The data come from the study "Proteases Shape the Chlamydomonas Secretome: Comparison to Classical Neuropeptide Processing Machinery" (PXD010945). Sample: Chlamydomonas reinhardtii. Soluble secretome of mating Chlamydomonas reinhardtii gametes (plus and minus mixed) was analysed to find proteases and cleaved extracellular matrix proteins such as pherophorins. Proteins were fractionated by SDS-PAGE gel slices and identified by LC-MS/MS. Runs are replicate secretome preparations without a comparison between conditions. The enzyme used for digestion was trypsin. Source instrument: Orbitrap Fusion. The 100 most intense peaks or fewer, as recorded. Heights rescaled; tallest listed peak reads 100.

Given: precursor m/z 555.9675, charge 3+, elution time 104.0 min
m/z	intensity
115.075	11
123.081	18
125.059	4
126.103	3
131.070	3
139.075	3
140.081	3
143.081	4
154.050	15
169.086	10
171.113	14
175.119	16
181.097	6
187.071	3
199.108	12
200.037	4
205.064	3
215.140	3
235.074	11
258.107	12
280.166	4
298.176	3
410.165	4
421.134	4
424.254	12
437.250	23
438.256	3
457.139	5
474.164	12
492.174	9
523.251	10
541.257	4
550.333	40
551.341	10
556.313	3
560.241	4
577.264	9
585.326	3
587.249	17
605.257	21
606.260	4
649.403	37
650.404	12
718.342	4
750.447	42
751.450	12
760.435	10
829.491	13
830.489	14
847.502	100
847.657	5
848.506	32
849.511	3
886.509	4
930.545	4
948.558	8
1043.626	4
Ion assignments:
175.119 → y1
437.250 → y3
550.333 → y4
649.403 → y5
750.447 → y6
847.502 → y7
424.254 → y7^2+
235.074 → b2
421.134 → b4
492.174 → b5
605.257 → b6
718.342 → b7
829.491 → y7-18
930.545 → y8-18
1043.626 → y9-18
474.164 → b5-18
541.257 → b6-64
587.249 → b6-18
577.264 → a6
171.113 → internal TP-28
181.097 → internal TP-18
187.071 → internal GE
199.108 → internal TP
205.064 → internal M(ox)G
215.140 → internal IT
258.107 → internal GEA
280.166 → internal PTV-18
298.176 → internal PTV
438.256 → y3 iso1
551.341 → y4 iso1
606.260 → b6 iso1
650.404 → y5 iso1
751.450 → y6 iso1
830.489 → y7-18 iso1
848.506 → y7 iso1
849.511 → y7 iso2
Peptide call: SM(ox)GEALITPTVIYVR
ID confidence: secure
Competing matches: none close
Precursor mass error: -0.0 ppm
Intensity explained: 80%
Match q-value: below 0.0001
Taxon: Chlamydomonas reinhardtii
Observed mass: 1664.881 Da
Order not shown by the fragments: S1-M2, G3-E4, Y13-V14